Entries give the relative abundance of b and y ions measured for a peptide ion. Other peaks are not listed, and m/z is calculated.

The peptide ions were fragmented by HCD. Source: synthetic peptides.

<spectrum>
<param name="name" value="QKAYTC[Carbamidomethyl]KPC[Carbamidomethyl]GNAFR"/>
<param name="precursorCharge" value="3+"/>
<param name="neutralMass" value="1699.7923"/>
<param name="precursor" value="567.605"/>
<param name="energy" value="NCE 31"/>
<mzs>175.119 257.161 322.187 328.198 362.663 393.224 411.190 475.237 489.247 491.261 507.267 555.253 564.289 592.309 597.773 605.776 687.308 690.313 722.827 724.320 786.874 821.372 880.435 949.467 1109.498 1210.546</mzs>
<intensities>72 21 20 50 6 19 402 159 5 8 25 220 138 5 9 468 433 6 835 134 34 1000 6 64 39 22</intensities>
<label>"y1" "b2" "y2" "b3" "y6 2+" "y3" "y7 2+" "y8 2+" "b8 2+" "b4" "y4" "y9 2+" "y5" "b5" "b10 2+" "y10 2+" "y11 2+" "b12 2+" "y12 2+" "y6" "y13 2+" "y7" "b7" "y8" "y9" "y10"</label>
</spectrum>

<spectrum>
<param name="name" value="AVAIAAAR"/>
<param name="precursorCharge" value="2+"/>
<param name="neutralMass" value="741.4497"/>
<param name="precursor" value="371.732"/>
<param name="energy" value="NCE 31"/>
<mzs>171.113 175.119 242.150 246.156 251.161 317.193 355.234 388.230 501.314 572.352 671.420</mzs>
<intensities>361 134 146 18 13 85 3 505 265 1000 13</intensities>
<label>"b2" "y1" "b3" "y2" "y5 2+" "y3" "b4" "y4" "y5" "y6" "y7"</label>
</spectrum>

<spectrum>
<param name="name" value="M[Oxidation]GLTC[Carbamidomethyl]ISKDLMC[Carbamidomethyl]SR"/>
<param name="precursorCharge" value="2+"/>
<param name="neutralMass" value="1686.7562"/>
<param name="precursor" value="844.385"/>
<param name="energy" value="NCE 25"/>
<mzs>175.119 205.064 262.151 318.148 635.291 666.306 692.311 781.333 909.428 996.460 1022.465 1109.544 1269.575 1370.623</mzs>
<intensities>733 423 291 553 325 529 280 554 352 1000 311 600 620 749</intensities>
<label>"y1" "b2" "y2" "b3" "y10 2+" "y5" "b6" "y6" "y7" "y8" "b9" "y9" "y10" "y11"</label>
</spectrum>

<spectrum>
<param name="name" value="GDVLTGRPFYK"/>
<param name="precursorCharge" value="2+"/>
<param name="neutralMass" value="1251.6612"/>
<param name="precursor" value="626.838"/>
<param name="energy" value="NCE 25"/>
<mzs>147.113 173.056 272.124 310.176 350.193 384.214 385.208 398.719 434.737 457.245 472.253 486.256 491.279 540.814 543.277 553.785 554.297 598.327 699.378 710.398 767.420 796.431 868.468 943.500 981.552 1080.620 1106.563</mzs>
<intensities>163 25 615 120 2 3 117 5 86 8 11 95 377 1000 4 34 146 56 127 25 281 5 531 85 198 13 127</intensities>
<label>"y1" "b2" "b3" "y2" "b7 2+" "y6 2+" "b4" "b8 2+" "y7 2+" "y3" "b9 2+" "b5" "y8 2+" "y9 2+" "b6" "b10 2+" "y4" "y10 2+" "b7" "y5" "y6" "b8" "y7" "b9" "y8" "y9" "b10"</label>
</spectrum>

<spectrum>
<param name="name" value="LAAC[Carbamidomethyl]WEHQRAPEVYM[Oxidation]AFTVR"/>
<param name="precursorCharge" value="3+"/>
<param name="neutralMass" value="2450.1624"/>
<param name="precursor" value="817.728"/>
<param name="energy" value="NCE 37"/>
<mzs>175.119 185.128 256.166 274.187 375.235 416.196 522.303 576.772 593.341 612.291 725.338 740.376 774.872 792.404 860.933 903.439 925.454 1018.494 1098.509 1134.028 1228.603</mzs>
<intensities>488 1000 257 100 104 77 133 184 306 104 190 163 140 97 200 158 122 184 87 123 125</intensities>
<label>"y1" "b2" "b3" "y2" "y3" "b4" "y4" "b9 2+" "y5" "b10 2+" "b12 2+" "y6" "b13 2+" "y13 2+" "y14 2+" "y7" "y15 2+" "y16 2+" "y17 2+" "y18 2+" "y10"</label>
</spectrum>

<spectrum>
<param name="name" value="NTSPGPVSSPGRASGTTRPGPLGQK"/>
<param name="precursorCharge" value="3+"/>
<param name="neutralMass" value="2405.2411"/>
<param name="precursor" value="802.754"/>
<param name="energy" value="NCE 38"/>
<mzs>147.113 216.098 303.130 332.193 696.404 790.437 833.953 877.469 927.003 953.553 975.529 1004.040 1052.567 1096.083 1198.654 1269.691</mzs>
<intensities>119 758 85 65 183 227 120 637 198 86 476 733 1000 355 61 108</intensities>
<label>"y1" "b2" "b3" "y3" "y7" "y16 2+" "y17 2+" "y18 2+" "y19 2+" "y9" "y20 2+" "y21 2+" "y22 2+" "y23 2+" "y12" "y13"</label>
</spectrum>

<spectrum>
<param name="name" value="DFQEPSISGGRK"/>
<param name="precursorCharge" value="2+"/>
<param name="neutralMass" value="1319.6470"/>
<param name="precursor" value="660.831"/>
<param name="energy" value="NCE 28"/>
<mzs>147.113 263.103 303.214 309.190 352.706 360.235 391.161 401.233 417.257 465.754 504.289 520.204 529.783 587.778 603.317 617.257 617.373 704.289 704.405 801.458 817.373 904.405 930.500 1058.559 1174.549</mzs>
<intensities>10 163 2 2 2 7 274 115 43 38 138 197 130 1 184 7 29 4 52 1000 6 3 191 48 7</intensities>
<label>"y1" "b2" "y2" "y6 2+" "y7 2+" "y3" "b3" "y8 2+" "y4" "y9 2+" "y5" "b4" "y10 2+" "b11 2+" "y11 2+" "b5" "y6" "b6" "y7" "y8" "b7" "b8" "y9" "y10" "b11"</label>
</spectrum>

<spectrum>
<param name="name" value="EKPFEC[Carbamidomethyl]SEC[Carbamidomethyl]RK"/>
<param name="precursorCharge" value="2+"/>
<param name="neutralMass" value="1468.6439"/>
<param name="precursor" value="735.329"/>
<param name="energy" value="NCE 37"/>
<mzs>420.179 463.245 484.700 558.234 592.287 606.760 670.808 679.319 839.350 968.392 1115.461 1212.514</mzs>
<intensities>92 231 98 197 84 744 63 215 491 650 423 1000</intensities>
<label>"y6 2+" "y3" "y7 2+" "y8 2+" "y4" "y9 2+" "y10 2+" "y5" "y6" "y7" "y8" "y9"</label>
</spectrum>

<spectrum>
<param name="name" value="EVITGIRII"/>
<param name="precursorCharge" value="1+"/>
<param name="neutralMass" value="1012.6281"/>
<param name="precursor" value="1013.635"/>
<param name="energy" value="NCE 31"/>
<mzs>229.118 342.202 401.287 443.250 500.271 571.393 613.356 672.440 769.457 785.524 882.541 884.593</mzs>
<intensities>256 215 173 173 347 155 126 124 1000 87 385 684</intensities>
<label>"b2" "b3" "y3" "b4" "b5" "y5" "b6" "y6" "b7" "y7" "b8" "y8"</label>
</spectrum>

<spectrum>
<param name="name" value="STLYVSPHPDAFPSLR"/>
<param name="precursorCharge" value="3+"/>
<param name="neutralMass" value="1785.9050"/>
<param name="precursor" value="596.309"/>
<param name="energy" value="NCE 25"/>
<mzs>175.119 189.087 302.171 375.235 403.214 451.740 465.234 472.288 520.270 564.303 568.796 612.312 619.356 651.335 661.846 690.393 743.378 799.920 805.420 850.444 885.446 902.473 1039.532 1136.585 1223.617</mzs>
<intensities>13 162 85 3 4 40 55 28 172 17 211 326 9 3 707 26 1000 605 11 6 2 142 10 19 9</intensities>
<label>"y1" "b2" "b3" "y3" "y7 2+" "y8 2+" "b4" "y4" "y9 2+" "b5" "y10 2+" "y11 2+" "y5" "b6" "y12 2+" "y6" "y13 2+" "y14 2+" "y7" "y15 2+" "b8" "y8" "y9" "y10" "y11"</label>
</spectrum>

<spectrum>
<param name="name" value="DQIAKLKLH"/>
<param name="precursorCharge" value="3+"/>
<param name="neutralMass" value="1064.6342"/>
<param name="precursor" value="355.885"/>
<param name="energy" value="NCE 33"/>
<mzs>156.077 244.093 255.674 269.161 319.721 355.240 397.256 411.782 510.340 638.435 709.472</mzs>
<intensities>1000 117 32 273 108 203 124 71 191 57 59</intensities>
<label>"y1" "b2" "y4 2+" "y2" "y5 2+" "y6 2+" "y3" "y7 2+" "y4" "y5" "y6"</label>
</spectrum>